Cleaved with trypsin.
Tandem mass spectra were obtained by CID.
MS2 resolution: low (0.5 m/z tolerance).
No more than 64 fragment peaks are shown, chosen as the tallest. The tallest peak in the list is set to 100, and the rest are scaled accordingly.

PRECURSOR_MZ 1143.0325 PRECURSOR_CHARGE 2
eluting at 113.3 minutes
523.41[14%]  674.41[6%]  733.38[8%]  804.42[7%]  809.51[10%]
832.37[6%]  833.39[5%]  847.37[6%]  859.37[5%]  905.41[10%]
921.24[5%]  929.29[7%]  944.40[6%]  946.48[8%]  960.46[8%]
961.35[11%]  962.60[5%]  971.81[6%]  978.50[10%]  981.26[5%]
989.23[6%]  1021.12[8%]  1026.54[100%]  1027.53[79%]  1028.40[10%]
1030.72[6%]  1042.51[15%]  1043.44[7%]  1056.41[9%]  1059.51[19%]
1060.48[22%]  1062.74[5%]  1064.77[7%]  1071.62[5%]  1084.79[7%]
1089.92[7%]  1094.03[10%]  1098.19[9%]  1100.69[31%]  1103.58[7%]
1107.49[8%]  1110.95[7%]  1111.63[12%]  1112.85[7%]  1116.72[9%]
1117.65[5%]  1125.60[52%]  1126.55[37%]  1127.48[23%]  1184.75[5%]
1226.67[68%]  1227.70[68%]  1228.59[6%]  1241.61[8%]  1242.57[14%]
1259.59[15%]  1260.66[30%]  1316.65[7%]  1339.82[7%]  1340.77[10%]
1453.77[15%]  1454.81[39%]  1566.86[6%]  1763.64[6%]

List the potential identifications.
VPDSC[+57.0215]C[+57.0215]INITVGC[+57.0215]GNDFK[+229.1629]
Probability correct: 0.99
Close rivals: none close

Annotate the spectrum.
| m/z | ion |
|---|---|
| 523.41 | y2 |
| 809.51 | y5 |
| 1026.54 | y7 |
| 1125.60 | y8 |
| 1226.67 | y9 |
| 1339.82 | y10 |
| 1453.77 | y11 |
| 1566.86 | y12 |
| 832.37 | b7 |
| 946.48 | b8 |
| 1059.51 | b9 |
| 1259.59 | b11 |
| 1316.65 | b12 |
| 978.50 | y15-18^2+ |
| 929.29 | b8-17 |
| 1042.51 | b9-17 |
| 1241.61 | b11-18 |
| 1242.57 | b11-17 |
| 804.42 | a7 |
| 1027.53 | y7 isotope |
| 1043.44 | b9-17 isotope |
| 1126.55 | y8 isotope |

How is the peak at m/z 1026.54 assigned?
The ion at m/z 1026.54 is y7, corresponding to the last 7 residues (GCGNDFK), charge 1+.

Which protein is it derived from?
CD63 antigen (Cd63, P41731), residues 165 to 182.

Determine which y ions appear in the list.
y2, y5, y7, y8, y9, y10, y11 and y12.